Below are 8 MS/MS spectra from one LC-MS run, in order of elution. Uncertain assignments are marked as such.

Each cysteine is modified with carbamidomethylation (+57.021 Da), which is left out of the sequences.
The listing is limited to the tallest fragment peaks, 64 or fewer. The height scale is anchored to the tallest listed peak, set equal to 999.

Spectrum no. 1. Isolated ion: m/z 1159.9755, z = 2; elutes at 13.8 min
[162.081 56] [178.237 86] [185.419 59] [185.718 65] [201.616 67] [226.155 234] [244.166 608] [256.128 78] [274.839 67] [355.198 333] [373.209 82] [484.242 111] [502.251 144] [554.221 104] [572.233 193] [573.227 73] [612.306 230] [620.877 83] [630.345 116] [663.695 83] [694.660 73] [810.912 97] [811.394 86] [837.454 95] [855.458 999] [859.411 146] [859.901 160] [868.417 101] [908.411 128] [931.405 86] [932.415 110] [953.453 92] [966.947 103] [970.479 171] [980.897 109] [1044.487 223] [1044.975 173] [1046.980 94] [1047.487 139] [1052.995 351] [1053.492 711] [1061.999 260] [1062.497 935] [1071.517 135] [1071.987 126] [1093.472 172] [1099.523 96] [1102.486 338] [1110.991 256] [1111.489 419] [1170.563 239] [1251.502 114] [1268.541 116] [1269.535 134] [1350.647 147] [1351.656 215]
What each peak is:
ion	m/z
y2	244.166
y3	373.209
y4	502.251
y5	630.345
y8	855.458
y9	970.479
y10	1099.523
y11	1170.563
y2-H2O	226.155
y3-H2O	355.198
y4-H2O	484.242
y8-H2O	837.454
y9-NH3	953.453
b3-H2O	256.128
b6-H3PO4	572.233
prec-H3PO4++	1110.991
prec-H3PO4++ 13C	1111.489
Proposed sequence: ATTDNS(+79.97)PSS(+79.97)KAEDGPAKEEPK [35%]; ATTDNS(+79.97)PS(+79.97)SKAEDGPAKEEPK [25%]; ATTDNSPS(+79.97)S(+79.97)KAEDGPAKEEPK [10%]; ATT(+79.97)DNSPS(+79.97)SKAEDGPAKEEPK [10%]
These differ only in where the modification sits.

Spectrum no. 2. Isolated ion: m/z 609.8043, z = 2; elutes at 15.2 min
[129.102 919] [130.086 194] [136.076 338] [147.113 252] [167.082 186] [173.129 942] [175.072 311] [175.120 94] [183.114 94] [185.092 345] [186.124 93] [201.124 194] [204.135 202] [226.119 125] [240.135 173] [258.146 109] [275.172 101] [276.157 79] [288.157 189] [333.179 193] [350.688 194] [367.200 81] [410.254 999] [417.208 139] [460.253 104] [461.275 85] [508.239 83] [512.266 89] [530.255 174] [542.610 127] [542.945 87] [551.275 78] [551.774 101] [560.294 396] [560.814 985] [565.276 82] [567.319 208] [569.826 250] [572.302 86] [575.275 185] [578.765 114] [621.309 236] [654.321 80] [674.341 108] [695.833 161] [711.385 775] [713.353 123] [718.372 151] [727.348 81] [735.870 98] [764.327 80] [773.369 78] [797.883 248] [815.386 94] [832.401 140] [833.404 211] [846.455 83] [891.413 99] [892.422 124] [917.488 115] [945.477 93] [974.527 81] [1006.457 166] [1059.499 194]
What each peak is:
ion	m/z
y1	147.113
y2	204.135
y3	275.172
y6	460.253
y9	711.385
b11++	508.239
y1-H2O	129.102
y1-NH3	130.086
y2-H2O	186.124
y3-NH3	258.146
b4-H3PO4	410.254
b10-H3PO4	846.455
b11-H3PO4	917.488
b12-H3PO4	974.527
prec-H3PO4++	560.814
Proposed sequence: RLGT(+79.97)PPGGGAAGK [90%]
Bonds covered: 5 of 12
Protein: Potassium/sodium hyperpolarization-activated cyclic nucleotide-gated channel 1 (Hcn1, O88704)

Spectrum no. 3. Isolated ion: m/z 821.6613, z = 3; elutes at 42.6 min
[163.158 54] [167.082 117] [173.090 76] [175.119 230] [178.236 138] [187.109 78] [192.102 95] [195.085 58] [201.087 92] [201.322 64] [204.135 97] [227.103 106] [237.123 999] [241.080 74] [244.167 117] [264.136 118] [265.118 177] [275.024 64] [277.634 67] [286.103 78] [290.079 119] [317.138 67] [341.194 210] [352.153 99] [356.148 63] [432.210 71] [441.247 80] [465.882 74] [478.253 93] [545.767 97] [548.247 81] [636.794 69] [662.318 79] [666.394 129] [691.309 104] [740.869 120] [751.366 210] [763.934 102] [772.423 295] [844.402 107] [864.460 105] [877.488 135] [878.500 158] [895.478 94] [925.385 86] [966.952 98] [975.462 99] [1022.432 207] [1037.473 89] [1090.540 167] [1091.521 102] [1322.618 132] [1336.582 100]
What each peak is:
ion	m/z
y2	204.135
y3	341.194
y4	478.253
y6	751.366
y7	864.460
y9	1090.540
y9++	545.767
b2	265.118
b3	352.153
y2-NH3	187.109
y8-H2O	975.462
y11-H3PO4	1322.618
a2	237.123
Proposed sequence: TYSECEDGTYS(+79.97)PEISWHHGK [80%]

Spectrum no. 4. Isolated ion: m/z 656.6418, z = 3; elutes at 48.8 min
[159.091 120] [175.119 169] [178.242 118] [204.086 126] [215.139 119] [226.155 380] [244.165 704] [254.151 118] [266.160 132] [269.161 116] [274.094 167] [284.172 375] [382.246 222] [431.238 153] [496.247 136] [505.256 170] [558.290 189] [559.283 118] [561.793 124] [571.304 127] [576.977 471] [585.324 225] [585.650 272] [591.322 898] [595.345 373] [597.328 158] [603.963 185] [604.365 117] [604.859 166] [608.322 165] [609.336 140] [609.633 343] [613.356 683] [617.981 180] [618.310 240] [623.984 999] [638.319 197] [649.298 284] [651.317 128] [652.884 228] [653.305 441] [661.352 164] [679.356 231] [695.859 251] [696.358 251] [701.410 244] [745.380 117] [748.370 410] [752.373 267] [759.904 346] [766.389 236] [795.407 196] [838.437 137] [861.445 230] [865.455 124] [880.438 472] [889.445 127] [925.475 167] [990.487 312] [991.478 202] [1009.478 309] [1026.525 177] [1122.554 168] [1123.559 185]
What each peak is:
ion	m/z
y2	284.172
y3	431.238
y5	679.356
y6	766.389
y7	880.438
y8	1009.478
y9	1122.554
y9++	561.793
y11++	661.352
y2-H2O	266.160
y8-H2O	991.478
y12-H3PO4++	695.859
y13-H3PO4++	759.904
b3-H3PO4	254.151
b4-H3PO4	382.246
b7-H3PO4	748.370
b8-H3PO4	861.445
b9-H3PO4	990.487
prec-H3PO4+++	623.984
y12-H3PO4++ 13C	696.358
y9 13C	1123.559
Proposed sequence: AS(+79.97)IKS(+79.97)AKLENSTFFHK [99%]
Bonds covered: 8 of 15
Protein: Voltage-dependent P/Q-type calcium channel subunit alpha-1A (Cacna1a, P97445)

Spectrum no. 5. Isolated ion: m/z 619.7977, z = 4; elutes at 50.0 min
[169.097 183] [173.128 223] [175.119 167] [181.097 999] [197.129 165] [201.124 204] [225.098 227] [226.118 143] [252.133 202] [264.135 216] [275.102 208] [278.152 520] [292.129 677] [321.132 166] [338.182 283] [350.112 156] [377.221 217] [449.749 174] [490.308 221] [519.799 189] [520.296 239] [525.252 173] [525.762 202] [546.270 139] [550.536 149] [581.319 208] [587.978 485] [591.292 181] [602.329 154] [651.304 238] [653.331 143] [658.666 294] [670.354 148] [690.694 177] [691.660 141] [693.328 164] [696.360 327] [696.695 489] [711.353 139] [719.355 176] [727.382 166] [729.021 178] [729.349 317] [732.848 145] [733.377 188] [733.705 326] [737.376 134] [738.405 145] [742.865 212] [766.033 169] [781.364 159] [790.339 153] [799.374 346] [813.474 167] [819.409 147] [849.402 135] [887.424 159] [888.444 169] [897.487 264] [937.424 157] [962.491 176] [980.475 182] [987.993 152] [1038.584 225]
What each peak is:
ion	m/z
y2	278.152
y3	377.221
y4	490.308
y7	813.474
y9	1038.584
y9++	519.799
y18+++	729.021
b2	292.129
y15-H3PO4++	887.424
b2-NH3	275.102
b12-H3PO4++	719.355
a2	264.135
internal SIH	338.182
Proposed sequence: YQLSIHEREDS(+79.97)PQSHVLVMK [75%]; YQLS(+79.97)IHEREDSPQSHVLVMK [15%]
These differ only in where the modification sits.
Protein: Sodium/potassium-transporting ATPase subunit alpha-2 (Atp1a2, Q6PIE5)

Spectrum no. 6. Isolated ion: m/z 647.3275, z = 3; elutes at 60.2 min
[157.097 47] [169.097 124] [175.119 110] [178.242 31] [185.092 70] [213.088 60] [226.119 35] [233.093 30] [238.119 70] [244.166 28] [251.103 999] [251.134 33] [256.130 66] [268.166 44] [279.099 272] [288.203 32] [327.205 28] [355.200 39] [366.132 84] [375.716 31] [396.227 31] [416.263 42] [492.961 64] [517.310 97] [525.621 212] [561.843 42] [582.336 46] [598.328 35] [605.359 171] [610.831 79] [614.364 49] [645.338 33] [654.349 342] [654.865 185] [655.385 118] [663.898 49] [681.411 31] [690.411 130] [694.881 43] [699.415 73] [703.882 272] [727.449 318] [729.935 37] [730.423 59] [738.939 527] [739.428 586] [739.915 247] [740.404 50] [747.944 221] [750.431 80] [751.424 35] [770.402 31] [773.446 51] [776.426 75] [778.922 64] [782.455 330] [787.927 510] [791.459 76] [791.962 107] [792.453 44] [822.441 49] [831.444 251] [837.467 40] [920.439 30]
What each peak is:
ion	m/z
y1	175.119
y3	416.263
y4	517.310
y6	727.449
y10++	610.831
y11++	654.349
y12++	703.882
y14++	787.927
y14+++	525.621
y15++	831.444
b2	279.099
b3	366.132
y10-H3PO4++	561.843
y11-H3PO4++	605.359
y11-H2O++	645.338
y12-H2O++	694.881
y13-H3PO4++	690.411
y14-H3PO4++	738.939
y14-H2O++	778.922
y15-H3PO4++	782.455
y15-H2O++	822.441
a2	251.103
internal SP-CO	157.097
internal PA	169.097
internal SP	185.092
internal SPA-H2O	238.119
internal SPA	256.130
internal PAV	268.166
internal SPAV	355.200
Proposed sequence: DYSPAVSGLRS(+79.97)PITIQR [99%]
Bonds covered: 9 of 16
Protein: Microtubule-associated serine/threonine-protein kinase 1 (Mast1, Q9R1L5)

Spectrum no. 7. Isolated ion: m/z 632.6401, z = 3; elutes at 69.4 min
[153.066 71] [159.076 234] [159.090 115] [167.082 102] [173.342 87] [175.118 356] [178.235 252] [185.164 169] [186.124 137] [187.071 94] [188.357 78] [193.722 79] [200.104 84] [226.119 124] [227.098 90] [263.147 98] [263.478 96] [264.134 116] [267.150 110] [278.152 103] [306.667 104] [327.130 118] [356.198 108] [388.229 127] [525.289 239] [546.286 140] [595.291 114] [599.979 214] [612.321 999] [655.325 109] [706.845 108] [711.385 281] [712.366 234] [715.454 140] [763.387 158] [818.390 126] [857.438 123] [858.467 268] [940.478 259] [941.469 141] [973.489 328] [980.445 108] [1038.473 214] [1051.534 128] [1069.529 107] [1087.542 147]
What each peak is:
ion	m/z
y1	175.118
y3	388.229
y4	525.289
y4++	263.147
y5	612.321
y5++	306.667
y6	711.385
y6++	356.198
y7	858.467
y8	973.489
y5-NH3	595.291
y9-NH3	1069.529
y12-H3PO4++	706.845
y13-H3PO4++	763.387
b7-H3PO4	712.366
b9-H3PO4	940.478
b10-H3PO4	1087.542
prec-H3PO4+++	599.979
internal GK	186.124
Proposed sequence: SGKLS(+79.97)QELDFVSHNVR [98%]
Bonds covered: 7 of 15
Protein: Nucleobindin-1 (Nucb1, Q02819)

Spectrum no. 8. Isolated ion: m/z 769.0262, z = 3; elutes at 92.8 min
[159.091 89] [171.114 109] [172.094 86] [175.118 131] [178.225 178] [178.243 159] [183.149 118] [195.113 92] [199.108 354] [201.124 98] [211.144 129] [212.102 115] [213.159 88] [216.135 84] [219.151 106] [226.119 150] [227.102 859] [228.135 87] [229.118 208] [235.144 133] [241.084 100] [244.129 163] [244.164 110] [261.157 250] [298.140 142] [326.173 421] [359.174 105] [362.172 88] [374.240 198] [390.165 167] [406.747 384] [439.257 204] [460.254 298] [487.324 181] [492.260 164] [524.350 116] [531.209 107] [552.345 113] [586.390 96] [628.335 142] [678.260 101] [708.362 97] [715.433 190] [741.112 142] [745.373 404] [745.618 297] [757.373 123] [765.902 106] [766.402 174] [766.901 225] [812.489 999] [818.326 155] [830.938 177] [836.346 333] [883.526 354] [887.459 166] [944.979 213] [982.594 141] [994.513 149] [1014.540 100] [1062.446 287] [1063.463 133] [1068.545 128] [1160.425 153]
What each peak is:
ion	m/z
y2	261.157
y3	374.240
y4	487.324
y4++	244.164
y5	586.390
y6	715.433
y7	812.489
y7++	406.747
y8	883.526
y9	982.594
y2-NH3	244.129
b7-H3PO4	836.346
b9-H3PO4	1062.446
internal APE	298.140
internal PEV	326.173
internal PEY	390.165
internal PEVI	439.257
W immonium	159.091
Proposed sequence: T(+79.97)WTFCGTPEYVAPEVILNK [65%]; TWTFCGT(+79.97)PEYVAPEVILNK [20%]; TWT(+79.97)FCGTPEYVAPEVILNK [15%]
These differ only in where the modification sits.
Protein: cGMP-dependent protein kinase 2 (Prkg2, Q61410)

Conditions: Sampled organism(s): Mus musculus. The sample: strain: C57; material: sensorimotor cortex homogenate; treatment: monomeric alpha-synuclein (control); time: 3 months post-injection; extract: phosphopeptide enrichment (PolyMAC). The proteins were cleaved with trypsin. MS2 spectra: HCD, acquired on Orbitrap Fusion Lumos.